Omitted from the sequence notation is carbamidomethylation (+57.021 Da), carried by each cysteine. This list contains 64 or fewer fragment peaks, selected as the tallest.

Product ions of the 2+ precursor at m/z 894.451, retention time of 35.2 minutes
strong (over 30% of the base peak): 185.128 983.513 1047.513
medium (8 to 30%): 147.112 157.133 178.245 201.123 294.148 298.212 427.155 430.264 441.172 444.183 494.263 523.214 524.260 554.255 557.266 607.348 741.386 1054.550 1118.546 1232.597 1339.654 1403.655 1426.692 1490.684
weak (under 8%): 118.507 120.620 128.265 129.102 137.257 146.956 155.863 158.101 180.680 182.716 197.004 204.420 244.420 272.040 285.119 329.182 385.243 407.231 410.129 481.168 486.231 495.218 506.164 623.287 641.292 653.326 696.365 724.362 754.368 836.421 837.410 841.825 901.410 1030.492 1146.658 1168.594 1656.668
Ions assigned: 147.112 y1 +K, 294.148 y2 +M[+15.9949], 407.231 y3 +L, 494.263 y4 +S, 607.348 y5 +I, 836.421 y7 +ND, 1047.513 y9 +PN, 524.260 y9++, 1118.546 y10 +A, 1232.597 y11 +N, 1403.655 y13 +GN, 1490.684 y14 +S, 185.128 b2 +AI, 298.212 b3 +L, 385.243 b4 +S, 741.386 b8, 129.102 y1-H2O, 430.264 y4-CH4SO, 983.513 y9-CH4SO, 1030.492 y9-NH3, 1054.550 y10-CH4SO, 1168.594 y11-CH4SO, 1339.654 y13-CH4SO, 1426.692 y14-CH4SO, 653.326 b7-NH3, 724.362 b8-NH3, 157.133 a2, 201.123 int LS, 441.172 int PNND, 554.255 int PNNDI, 641.292 int PNNDIS
Candidate: AILSGNNAPNNDISLM[+15.9949]K
Confidence: 99%
Calculated mass: 1786.8883 Da | Matched intensity: 69% | Observed mass: 1786.887 Da | Order taken from the database: A1-I2, G5-N6, P9-N10, N11-D12

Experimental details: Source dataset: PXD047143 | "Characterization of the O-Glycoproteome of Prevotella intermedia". Organism: Prevotella intermedia ATCC 25611 = DSM 20706. Conditions of this sample: strain: ATCC 25611. Cleaved with trypsin. The instrument was Orbitrap Fusion Lumos.